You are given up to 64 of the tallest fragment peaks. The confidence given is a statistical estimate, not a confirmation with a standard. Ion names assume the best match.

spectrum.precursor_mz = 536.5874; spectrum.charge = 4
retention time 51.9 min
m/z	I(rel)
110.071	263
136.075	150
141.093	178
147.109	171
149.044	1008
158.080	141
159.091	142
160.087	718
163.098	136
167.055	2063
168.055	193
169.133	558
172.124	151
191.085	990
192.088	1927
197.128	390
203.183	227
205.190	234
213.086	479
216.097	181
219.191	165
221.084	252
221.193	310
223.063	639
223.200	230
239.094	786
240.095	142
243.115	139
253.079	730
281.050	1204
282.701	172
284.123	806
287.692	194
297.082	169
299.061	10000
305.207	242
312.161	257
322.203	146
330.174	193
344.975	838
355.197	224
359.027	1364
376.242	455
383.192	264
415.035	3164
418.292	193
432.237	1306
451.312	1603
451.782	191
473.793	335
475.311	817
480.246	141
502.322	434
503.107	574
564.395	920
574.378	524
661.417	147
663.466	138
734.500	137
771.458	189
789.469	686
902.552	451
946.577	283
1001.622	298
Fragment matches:
451.312 → y1 +K(+304.21)
564.395 → y2 +L
282.701 → y2²⁺
663.466 → y3 +V
734.500 → y4 +A
946.577 → y6 +PD
473.793 → y6²⁺
376.242 → b1 +(+304.21)-A
475.311 → b2 +V
574.378 → b3 +V
661.417 → b4 +S
789.469 → b5 +Q
902.552 → b6 +L
1001.622 → b7 +V
771.458 → b5-H2O
305.207 → cleaved tag
Top hit: (+304.21)-AVVSQLVPVPDAVLK(+304.21)
Posterior probability: 0.99
Monoisotopic mass: 2142.3237 Da
Mass error: -1.5 ppm
Explained intensity: 17%
From protein: Alpha-mannosidase (C7M84_021358, A0A3R7QZR3)
Residues: 552-566
Organism: Penaeus vannamei

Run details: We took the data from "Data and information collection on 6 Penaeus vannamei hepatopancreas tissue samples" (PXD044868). The sample comes from Penaeus vannamei. Conditions of this sample: material: hepatopancreas; treatment: white spot syndrome virus infection; time: 12 h post infection. Digested with trypsin. Which instrument? Q Exactive HF.